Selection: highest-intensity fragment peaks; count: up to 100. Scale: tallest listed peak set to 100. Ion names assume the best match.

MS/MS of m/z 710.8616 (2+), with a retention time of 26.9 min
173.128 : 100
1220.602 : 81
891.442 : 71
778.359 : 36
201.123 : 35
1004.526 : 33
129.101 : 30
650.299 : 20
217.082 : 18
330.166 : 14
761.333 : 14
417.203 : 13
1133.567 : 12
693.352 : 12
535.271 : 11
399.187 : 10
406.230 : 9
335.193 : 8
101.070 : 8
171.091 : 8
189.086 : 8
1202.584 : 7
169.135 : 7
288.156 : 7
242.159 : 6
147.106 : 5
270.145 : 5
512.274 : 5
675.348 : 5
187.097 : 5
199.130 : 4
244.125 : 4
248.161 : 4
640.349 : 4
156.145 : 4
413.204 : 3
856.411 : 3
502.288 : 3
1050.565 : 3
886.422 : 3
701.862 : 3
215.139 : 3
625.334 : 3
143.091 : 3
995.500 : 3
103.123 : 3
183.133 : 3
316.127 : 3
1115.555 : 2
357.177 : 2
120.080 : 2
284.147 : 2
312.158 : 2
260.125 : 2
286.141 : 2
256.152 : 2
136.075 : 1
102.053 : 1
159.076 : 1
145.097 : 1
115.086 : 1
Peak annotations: {"248.161": "y2 +TK", "335.193": "y3 +S", "406.230": "y4 +A", "535.271": "y5 +E", "650.299": "y6 +D", "778.359": "y7 +Q", "891.442": "y8 +I", "1004.526": "y9 +I", "1133.567": "y10 +E", "1220.602": "y11 +S", "201.123": "b2 +TV", "288.156": "b3 +S", "417.203": "b4 +E", "129.101": "y1-H2O", "761.333": "y7-NH3", "1115.555": "y10-H2O", "1202.584": "y11-H2O", "270.145": "b3-H2O", "399.187": "b4-H2O", "512.274": "b5-H2O", "173.128": "a2", "701.862": "prec-H2O²⁺", "159.076": "int. AS", "189.086": "int. ST", "217.082": "int. SE", "260.125": "int. AST", "312.158": "int. SEI-H2O", "330.166": "int. SEI", "357.177": "int. IQD", "101.070": "imm. Q"}
Assignment: TVSEIIQDEASTK
Match probability: 99%
Monoisotopic mass: 1419.7093 Da
Precursor mass error: -0.5 ppm
Backbone bonds with an ion: 10 of 12
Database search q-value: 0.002
Protein: Glucan endo-1,3-beta-D-glucosidase 1 (DSE4, P53753)
Organism: Saccharomyces cerevisiae
Precursor neutral mass: 1419.709 Da

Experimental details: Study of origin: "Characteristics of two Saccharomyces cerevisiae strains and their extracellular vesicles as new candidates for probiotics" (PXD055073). The sample analysed here came from Saccharomyces cerevisiae. Conditions of this sample: material: extracellular vesicles. Protein digestion was performed with trypsin. Instrument for these spectra: Q Exactive.